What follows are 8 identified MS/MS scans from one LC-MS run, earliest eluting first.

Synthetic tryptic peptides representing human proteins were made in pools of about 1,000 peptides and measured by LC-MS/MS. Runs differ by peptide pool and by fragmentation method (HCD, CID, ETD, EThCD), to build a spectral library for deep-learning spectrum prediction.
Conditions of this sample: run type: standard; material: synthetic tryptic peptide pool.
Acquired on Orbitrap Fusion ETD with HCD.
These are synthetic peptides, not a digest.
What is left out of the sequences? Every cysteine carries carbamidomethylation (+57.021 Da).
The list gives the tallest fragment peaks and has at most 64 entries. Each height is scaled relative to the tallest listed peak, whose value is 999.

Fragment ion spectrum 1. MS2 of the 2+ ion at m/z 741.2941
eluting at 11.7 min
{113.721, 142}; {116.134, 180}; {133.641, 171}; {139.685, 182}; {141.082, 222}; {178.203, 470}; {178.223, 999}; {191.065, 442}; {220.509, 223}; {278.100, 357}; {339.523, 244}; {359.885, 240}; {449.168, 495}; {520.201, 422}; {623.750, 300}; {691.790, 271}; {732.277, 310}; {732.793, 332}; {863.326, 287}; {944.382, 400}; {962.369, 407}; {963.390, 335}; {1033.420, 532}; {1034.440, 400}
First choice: DSSTM[Oxidation]SHTVAGGGSGD (probable, 90%)
Cleavages seen: 6 of 15
Specificity: one end was not made by the enzyme
Residues the ladder does not order: D1-M5, S6-T8, G15-D16
Fragment assignments: y(2) at 191.065, y(3) at 278.100, y(6) at 449.168, y(7) at 520.201, precursor-H2O++ at 732.277, precursor-NH3++ at 732.793, b(8) at 863.326, y(11) at 944.382, b(9) at 962.369, b(10) at 1033.420, b(10) isotope at 1034.440

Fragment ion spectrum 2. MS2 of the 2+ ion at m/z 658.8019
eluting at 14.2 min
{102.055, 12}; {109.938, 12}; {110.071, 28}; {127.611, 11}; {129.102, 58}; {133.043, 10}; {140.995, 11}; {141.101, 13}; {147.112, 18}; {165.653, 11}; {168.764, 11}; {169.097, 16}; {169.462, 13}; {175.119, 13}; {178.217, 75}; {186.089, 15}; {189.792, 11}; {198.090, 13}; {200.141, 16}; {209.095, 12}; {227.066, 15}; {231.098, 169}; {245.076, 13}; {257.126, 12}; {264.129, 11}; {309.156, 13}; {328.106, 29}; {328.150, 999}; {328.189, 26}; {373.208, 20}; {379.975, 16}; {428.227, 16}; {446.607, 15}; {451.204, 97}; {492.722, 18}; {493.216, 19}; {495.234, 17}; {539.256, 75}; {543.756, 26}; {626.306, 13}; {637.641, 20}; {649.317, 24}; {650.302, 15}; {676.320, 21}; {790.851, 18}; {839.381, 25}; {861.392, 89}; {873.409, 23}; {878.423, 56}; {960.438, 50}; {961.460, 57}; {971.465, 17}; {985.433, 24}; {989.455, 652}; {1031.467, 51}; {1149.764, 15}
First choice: GAGAGHPGAGGAQPPD (probable, 90%)
Cleavages seen: 7 of 15
Specificity: one end was not made by the enzyme
Residues the ladder does not order: G1-G3, G5-H6, P7-A9, G10-A12, P15-D16
Fragment assignments: H immonium at 110.071, b(3) at 186.089, y(2) at 231.098, b(4) at 257.126, y(3) at 328.150, b(6) at 451.204, b(13)++ at 495.234, b(14)++ at 543.756, precursor-NH3++ at 650.302, b(9) at 676.320, b(12) at 861.392, a(13) at 961.460, b(13)-H2O at 971.465, y(11)-H2O at 985.433, b(13) at 989.455

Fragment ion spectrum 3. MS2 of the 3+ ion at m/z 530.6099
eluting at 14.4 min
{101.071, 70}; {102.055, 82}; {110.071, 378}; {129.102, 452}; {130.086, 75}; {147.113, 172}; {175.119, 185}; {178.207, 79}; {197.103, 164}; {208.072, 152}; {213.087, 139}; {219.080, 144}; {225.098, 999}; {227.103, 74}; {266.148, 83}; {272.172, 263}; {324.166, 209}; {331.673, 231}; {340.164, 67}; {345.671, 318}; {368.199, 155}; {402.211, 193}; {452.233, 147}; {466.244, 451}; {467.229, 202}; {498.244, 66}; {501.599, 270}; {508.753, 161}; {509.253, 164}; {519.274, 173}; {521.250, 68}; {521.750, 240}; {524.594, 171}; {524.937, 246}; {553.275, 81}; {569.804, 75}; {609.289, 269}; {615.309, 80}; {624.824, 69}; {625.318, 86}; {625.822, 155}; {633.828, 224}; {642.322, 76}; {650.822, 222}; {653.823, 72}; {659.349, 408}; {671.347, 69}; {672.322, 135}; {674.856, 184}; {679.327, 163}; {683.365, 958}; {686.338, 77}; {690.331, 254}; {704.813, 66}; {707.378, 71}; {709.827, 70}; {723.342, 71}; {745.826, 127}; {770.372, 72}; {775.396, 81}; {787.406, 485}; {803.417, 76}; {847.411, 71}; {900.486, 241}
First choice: SHVQTHLQQPSTAR (secure, 99%)
Cleavages seen: 10 of 13
Specificity: one end was not made by the enzyme
Residues the ladder does not order: P10-A13
Fragment assignments: Q immonium at 101.071, H immonium at 110.071, y(1) at 175.119, a(2) at 197.103, b(2) at 225.098, y(5)++ at 266.148, b(3) at 324.166, b(6)++ at 345.671, b(7)++ at 402.211, b(4) at 452.233, b(8)++ at 466.244, y(13)+++ at 501.599, y(9)++ at 519.274, b(9)-NH3++ at 521.750, precursor-NH3+++ at 524.937, b(5) at 553.275, y(10)++ at 569.804, y(11)-H2O++ at 624.824, y(11)-NH3++ at 625.318, y(11)++ at 633.828, y(6)-NH3 at 642.322, y(6) at 659.349, b(6)-H2O at 672.322, y(12)-NH3++ at 674.856, y(12)++ at 683.365, b(6) at 690.331, y(7)-NH3 at 770.372, y(7) at 787.406, b(7) at 803.417, y(8) at 900.486

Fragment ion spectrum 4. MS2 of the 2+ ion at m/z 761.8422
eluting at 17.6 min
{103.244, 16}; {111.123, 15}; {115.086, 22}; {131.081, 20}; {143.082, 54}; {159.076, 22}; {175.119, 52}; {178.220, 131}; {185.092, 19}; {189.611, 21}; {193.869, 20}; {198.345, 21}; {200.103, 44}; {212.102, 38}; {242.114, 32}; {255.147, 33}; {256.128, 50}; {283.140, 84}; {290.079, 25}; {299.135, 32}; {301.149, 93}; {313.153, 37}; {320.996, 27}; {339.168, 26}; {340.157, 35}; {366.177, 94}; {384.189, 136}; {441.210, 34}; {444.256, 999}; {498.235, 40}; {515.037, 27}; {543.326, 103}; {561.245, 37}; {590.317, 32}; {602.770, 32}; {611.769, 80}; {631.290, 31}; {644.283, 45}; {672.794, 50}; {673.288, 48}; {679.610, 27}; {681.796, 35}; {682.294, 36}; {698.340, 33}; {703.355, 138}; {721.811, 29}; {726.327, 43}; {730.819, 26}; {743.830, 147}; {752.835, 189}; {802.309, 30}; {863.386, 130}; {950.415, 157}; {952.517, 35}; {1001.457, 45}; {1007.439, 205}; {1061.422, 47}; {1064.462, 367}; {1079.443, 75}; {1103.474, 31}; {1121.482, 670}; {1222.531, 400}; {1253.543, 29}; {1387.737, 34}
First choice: AAGTTGGGSCCVPTAR (secure, 99%)
Cleavages seen: 13 of 15
Specificity: one end was not made by the enzyme
Residues the ladder does not order: P13-A15
Fragment assignments: a(2) at 115.086, internal-GT-CO at 131.081, b(2) at 143.082, internal-GT at 159.076, y(1) at 175.119, b(3) at 200.103, b(4)-H2O at 283.140, b(4) at 301.149, b(5)-H2O at 384.189, b(6)-H2O at 441.210, y(4) at 444.256, b(7)-H2O at 498.235, y(5) at 543.326, y(11)++ at 561.245, y(12)++ at 611.769, y(14)-H2O++ at 681.796, y(14)-NH3++ at 682.294, y(6) at 703.355, y(15)++ at 726.327, precursor-H2O++ at 752.835, b(10)-H2O at 802.309, y(7) at 863.386, y(8) at 950.415, y(9) at 1007.439, b(12)-H2O at 1061.422, y(10) at 1064.462, y(11)-H2O at 1103.474, y(11) at 1121.482, y(12) at 1222.531

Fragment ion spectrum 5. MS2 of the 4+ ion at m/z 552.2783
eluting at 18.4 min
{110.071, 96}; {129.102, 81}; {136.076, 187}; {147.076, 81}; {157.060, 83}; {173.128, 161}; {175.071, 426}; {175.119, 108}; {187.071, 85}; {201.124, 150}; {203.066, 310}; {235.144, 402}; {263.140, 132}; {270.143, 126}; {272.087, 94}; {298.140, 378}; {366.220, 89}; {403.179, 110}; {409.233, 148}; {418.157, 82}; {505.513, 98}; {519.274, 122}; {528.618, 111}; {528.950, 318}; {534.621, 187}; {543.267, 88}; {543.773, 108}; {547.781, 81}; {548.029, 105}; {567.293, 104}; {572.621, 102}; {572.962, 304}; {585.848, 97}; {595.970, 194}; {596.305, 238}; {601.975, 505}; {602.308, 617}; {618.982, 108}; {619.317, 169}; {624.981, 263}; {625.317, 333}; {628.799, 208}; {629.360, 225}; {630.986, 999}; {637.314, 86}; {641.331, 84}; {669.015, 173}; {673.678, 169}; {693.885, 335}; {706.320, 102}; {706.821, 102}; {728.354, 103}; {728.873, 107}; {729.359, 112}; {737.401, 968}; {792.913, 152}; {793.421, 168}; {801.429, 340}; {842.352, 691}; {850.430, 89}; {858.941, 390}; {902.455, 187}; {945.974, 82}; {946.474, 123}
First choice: DSLSSDQSESVRPSPPKPHR (secure, 99%)
Cleavages seen: 12 of 19
Specificity: one end was not made by the enzyme
Residues the ladder does not order: D1-S2, V11-S14, P15-K17, P18-H19
Fragment assignments: H immonium at 110.071, internal-SL-CO at 173.128, a(2) at 175.071, y(1) at 175.119, internal-SL at 201.124, b(2) at 203.066, b(3)-H2O at 298.140, y(6)++ at 366.220, b(4) at 403.179, y(3) at 409.233, internal-SSDQ at 418.157, y(14)+++ at 534.621, precursor-H2O++++ at 547.781, precursor-H2O++++ isotope at 548.029, y(15)+++ at 572.962, y(10)++ at 585.848, y(16)+++ at 601.975, y(16)+++ isotope at 602.308, y(11)++ at 629.360, y(17)+++ at 630.986, y(12)++ at 693.885, y(13)++ at 737.401, y(14)-NH3++ at 792.913, y(14)-NH3++ isotope at 793.421, y(14)++ at 801.429, y(15)-NH3++ at 850.430, y(15)++ at 858.941, y(16)++ at 902.455, y(17)++ at 945.974, y(17)++ isotope at 946.474

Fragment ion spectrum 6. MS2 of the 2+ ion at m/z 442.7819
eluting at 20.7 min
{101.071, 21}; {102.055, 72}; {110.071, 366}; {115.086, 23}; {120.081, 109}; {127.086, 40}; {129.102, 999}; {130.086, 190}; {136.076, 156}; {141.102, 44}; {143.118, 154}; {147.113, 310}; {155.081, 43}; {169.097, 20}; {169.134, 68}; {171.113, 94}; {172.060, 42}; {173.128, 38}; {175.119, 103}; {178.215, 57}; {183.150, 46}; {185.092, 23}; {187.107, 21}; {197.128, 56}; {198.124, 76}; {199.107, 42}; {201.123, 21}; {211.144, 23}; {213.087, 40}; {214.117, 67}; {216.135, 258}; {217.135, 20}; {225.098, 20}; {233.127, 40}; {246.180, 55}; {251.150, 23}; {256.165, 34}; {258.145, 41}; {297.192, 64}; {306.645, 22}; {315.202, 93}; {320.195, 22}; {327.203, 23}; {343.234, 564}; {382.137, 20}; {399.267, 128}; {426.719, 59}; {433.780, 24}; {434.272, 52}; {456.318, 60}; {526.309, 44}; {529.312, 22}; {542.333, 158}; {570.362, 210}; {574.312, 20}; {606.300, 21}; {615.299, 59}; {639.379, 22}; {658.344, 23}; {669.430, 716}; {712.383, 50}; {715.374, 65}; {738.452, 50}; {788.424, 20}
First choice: SKVNIPVK (secure, 99%)
Cleavages seen: 7 of 7
Specificity: one end was not made by the enzyme
Residues the ladder does not order: none
Fragment assignments: y(1)-H2O at 129.102, y(1)-NH3 at 130.086, y(1) at 147.113, internal-PV-CO at 169.134, internal-IP-CO at 183.150, internal-PV at 197.128, b(2)-H2O at 198.124, b(2)-NH3 at 199.107, internal-IP at 211.144, internal-VN at 214.117, b(2) at 216.135, b(2) isotope at 217.135, y(2) at 246.180, b(3)-H2O at 297.192, b(3) at 315.202, b(6)++ at 320.195, internal-VNI at 327.203, y(3) at 343.234, y(7)++ at 399.267, precursor-H2O++ at 433.780, precursor-NH3++ at 434.272, y(4) at 456.318, b(5) at 542.333, y(5) at 570.362, b(6) at 639.379, y(6) at 669.430, b(7) at 738.452

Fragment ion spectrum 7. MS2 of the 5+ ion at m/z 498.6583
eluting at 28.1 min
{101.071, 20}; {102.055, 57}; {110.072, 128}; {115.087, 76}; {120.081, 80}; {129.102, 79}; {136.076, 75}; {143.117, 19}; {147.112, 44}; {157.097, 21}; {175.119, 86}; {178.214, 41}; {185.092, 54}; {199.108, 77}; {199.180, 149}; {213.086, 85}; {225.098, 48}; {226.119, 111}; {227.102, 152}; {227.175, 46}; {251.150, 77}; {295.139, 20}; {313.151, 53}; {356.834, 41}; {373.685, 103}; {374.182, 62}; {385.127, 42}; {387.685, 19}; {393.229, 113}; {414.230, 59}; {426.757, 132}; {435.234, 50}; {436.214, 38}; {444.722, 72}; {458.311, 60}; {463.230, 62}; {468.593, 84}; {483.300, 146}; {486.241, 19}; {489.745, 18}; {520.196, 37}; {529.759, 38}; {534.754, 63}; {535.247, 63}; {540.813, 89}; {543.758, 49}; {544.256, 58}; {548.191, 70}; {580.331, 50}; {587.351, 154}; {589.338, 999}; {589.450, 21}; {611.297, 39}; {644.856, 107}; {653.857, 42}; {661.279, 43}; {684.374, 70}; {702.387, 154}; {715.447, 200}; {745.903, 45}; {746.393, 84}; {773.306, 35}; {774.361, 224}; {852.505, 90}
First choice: ISHCYIPQSPEPDLHKEALVR (secure, 99%)
Cleavages seen: 14 of 20
Specificity: one end was not made by the enzyme
Residues the ladder does not order: I1-Y5, A18-V20
Fragment assignments: Q immonium at 101.071, E immonium at 102.055, H immonium at 110.072, Y immonium at 136.076, internal-SP-CO at 157.097, y(1) at 175.119, internal-SP at 185.092, internal-PE-CO at 199.108, internal-PD at 213.086, internal-SH at 225.098, internal-PQ at 226.119, internal-PE at 227.102, internal-LH at 251.150, internal-PQS-H2O at 295.139, internal-PQS at 313.151, internal-SHC at 385.127, b(6)++ at 387.685, y(10)+++ at 393.229, y(7)++ at 426.757, b(7)++ at 436.214, y(4) at 458.311, internal-PDLH at 463.230, y(12)+++ at 468.593, y(8)++ at 483.300, b(9)-H2O++ at 534.754, b(9)-NH3++ at 535.247, y(9)++ at 540.813, b(9)++ at 543.758, b(9)++ isotope at 544.256, internal-SHCY at 548.191, y(10)-H2O++ at 580.331, y(5) at 587.351, y(10)++ at 589.338, y(11)-H2O++ at 644.856, y(11)++ at 653.857, b(5) at 661.279, y(12)++ at 702.387, y(6) at 715.447, y(13)++ at 745.903, b(6) at 774.361, y(7) at 852.505

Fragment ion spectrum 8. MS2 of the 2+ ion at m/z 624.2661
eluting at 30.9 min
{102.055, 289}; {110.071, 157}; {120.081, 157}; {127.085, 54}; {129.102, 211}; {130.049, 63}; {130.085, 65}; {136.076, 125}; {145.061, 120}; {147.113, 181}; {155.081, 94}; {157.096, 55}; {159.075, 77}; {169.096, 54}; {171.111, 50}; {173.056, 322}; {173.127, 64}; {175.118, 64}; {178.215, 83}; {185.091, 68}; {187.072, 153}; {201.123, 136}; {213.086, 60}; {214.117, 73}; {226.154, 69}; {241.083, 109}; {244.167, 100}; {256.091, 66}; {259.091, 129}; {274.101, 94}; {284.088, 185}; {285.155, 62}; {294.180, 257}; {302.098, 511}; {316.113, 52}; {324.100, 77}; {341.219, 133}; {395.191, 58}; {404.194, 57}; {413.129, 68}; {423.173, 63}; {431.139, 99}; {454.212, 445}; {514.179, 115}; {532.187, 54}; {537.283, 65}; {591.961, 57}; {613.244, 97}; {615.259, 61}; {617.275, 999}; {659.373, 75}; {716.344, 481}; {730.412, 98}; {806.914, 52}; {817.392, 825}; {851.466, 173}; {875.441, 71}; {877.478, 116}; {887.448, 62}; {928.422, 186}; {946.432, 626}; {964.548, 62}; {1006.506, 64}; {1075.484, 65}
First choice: DGEETVYCFK (secure, 99%)
Cleavages seen: 8 of 9
Specificity: one end was not made by the enzyme
Residues the ladder does not order: D1-G2
Fragment assignments: E immonium at 102.055, F immonium at 120.081, y(1)-H2O at 129.102, y(1)-NH3 at 130.085, Y immonium at 136.076, a(2) at 145.061, y(1) at 147.113, internal-GE-CO at 159.075, b(2) at 173.056, internal-TV-CO at 173.127, internal-GE at 187.072, internal-TV at 201.123, internal-EE-H2O at 241.083, internal-EE at 259.091, a(3) at 274.101, b(3)-H2O at 284.088, y(2) at 294.180, b(3) at 302.098, internal-GEE at 316.113, internal-YC at 324.100, b(4)-H2O at 413.129, internal-VYC at 423.173, b(4) at 431.139, y(3) at 454.212, b(5)-H2O at 514.179, b(5) at 532.187, b(6)-H2O at 613.244, precursor-H2O++ at 615.259, y(4) at 617.275, y(5) at 716.344, y(6) at 817.392, y(7)-H2O at 928.422, y(7) at 946.432, y(8) at 1075.484